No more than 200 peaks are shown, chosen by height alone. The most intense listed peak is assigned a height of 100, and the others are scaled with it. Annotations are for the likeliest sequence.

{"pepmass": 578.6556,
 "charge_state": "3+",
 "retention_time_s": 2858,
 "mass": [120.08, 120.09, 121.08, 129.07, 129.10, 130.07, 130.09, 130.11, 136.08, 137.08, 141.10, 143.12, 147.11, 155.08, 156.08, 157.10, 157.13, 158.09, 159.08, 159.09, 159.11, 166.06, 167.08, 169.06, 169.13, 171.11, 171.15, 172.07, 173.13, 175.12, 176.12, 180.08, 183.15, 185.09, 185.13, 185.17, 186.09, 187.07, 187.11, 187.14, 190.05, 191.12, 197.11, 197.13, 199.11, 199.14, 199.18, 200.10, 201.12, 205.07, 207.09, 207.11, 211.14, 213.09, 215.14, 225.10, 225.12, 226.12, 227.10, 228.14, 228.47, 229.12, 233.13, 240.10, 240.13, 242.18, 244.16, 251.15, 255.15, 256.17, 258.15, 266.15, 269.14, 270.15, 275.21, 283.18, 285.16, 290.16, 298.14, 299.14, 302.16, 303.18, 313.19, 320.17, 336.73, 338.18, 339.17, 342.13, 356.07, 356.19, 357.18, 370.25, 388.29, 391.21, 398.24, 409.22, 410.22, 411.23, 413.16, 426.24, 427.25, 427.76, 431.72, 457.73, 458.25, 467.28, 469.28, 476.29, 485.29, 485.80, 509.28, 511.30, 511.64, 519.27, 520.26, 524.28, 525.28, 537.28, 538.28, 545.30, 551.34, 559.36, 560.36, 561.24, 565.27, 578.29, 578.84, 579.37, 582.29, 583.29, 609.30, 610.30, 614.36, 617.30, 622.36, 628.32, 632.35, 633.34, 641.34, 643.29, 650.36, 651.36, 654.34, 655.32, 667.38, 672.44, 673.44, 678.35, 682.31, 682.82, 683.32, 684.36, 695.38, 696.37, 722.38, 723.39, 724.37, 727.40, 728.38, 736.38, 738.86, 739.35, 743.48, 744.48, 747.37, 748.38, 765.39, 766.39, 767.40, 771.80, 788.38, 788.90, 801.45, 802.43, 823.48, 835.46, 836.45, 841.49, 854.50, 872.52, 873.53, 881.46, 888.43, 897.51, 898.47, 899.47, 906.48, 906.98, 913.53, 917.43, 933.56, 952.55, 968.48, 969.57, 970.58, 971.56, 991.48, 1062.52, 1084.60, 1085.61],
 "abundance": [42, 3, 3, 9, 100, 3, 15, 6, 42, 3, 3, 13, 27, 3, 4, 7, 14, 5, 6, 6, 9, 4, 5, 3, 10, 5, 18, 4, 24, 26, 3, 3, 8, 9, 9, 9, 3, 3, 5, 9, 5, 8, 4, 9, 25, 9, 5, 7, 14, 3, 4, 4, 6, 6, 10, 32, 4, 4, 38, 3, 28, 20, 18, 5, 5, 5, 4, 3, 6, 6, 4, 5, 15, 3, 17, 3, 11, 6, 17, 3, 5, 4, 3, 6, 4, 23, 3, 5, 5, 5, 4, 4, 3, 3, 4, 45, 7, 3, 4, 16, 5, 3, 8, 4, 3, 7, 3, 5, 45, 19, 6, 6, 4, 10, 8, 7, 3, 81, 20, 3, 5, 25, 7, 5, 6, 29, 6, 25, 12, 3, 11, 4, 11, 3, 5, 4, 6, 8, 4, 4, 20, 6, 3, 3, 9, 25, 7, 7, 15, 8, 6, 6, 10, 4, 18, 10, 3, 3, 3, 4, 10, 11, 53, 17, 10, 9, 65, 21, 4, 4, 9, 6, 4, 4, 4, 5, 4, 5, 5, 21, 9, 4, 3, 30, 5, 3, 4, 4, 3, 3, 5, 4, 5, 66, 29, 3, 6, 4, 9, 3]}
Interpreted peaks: y(1) +K 147.11, y(2) +K 275.21, y(3) +I 388.29, y(5) +GN 559.36, y(6) +L 672.44, y(6) 2+ 336.73, y(7) +A 743.48, y(8) +E 872.52, y(9) +P 969.57, y(9) 2+ 485.29, y(10) +D 1084.60, b(2) +HS 225.10, b(3) +I 338.18, b(4) +A 409.22, b(5) +Q 537.28, b(5) 2+ 269.14, b(6) +L 650.36, b(7) +D 765.39, b(8) 2+ +P 431.72, b(9) +E 991.48, b(10) +A 1062.52, y(1)-H2O 129.10, y(1)-NH3 130.09, y(8)-H2O 2+ 427.76, y(9)-NH3 952.55, y(9)-H2O 2+ 476.29, b(2)-H2O 207.09, b(3)-H2O 320.17, b(4)-H2O 391.21, b(5)-H2O 519.27, b(6)-H2O 632.35, b(6)-NH3 633.34, b(7)-H2O 747.37, a(2) 197.11, a(5) 509.28, internal LG-CO 143.12, internal IA-CO 157.13, internal LG 171.11, internal GN 172.07, internal SI-CO 173.13, internal DP-CO 185.09, internal IA 185.13, internal PE-CO 199.11, internal AQ 200.10, internal SI 201.12, internal DP 213.09, internal PE 227.10, internal NI 228.14, internal LD 229.12, internal IK 242.18, internal LGN 285.16, internal PEA 298.14, internal IAQ 313.19, internal DPE 342.13, internal ALGN 356.19, internal QLD 357.18, internal LGNI 398.24, internal PEAL 411.23, internal DPEA 413.16, internal PEALGN 582.29, y(1)-H2O isotope 130.11, internal PEA isotope 299.14, b(4) isotope 410.22, y(9) 2+ isotope 485.80, b(5) isotope 538.28, y(5) isotope 560.36, internal PEALGN isotope 583.29, y(7) isotope 744.48, b(7)-H2O isotope 748.38, y(8) isotope 873.53, y(9) isotope 970.58, y(10) isotope 1085.61
Shortlist:
- HSIAQLDPEALGNIKK: very strong
Elemental formula: C76H128N22O24 | Theoretical neutral mass: 1732.9472 Da | Mass error: -1.3 ppm | Protein's organism: Homo sapiens | Neutral mass: 1732.945 Da | Order not fixed by the main ion series: H1-S2, G12-N13

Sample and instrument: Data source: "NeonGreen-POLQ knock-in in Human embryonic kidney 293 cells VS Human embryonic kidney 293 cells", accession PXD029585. The sample under study is from Homo sapiens. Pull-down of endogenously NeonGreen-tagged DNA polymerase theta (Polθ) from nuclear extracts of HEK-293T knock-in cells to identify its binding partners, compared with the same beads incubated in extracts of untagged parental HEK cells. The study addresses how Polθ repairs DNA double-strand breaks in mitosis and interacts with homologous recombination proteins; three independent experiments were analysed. Conditions of this sample: strain: HEK-293T; material: nuclear extract; extract: mNeonGreen-Trap immunoprecipitation. Peptides were produced with trypsin as the protease. Which instrument and fragmentation? Orbitrap Exploris 480 and HCD.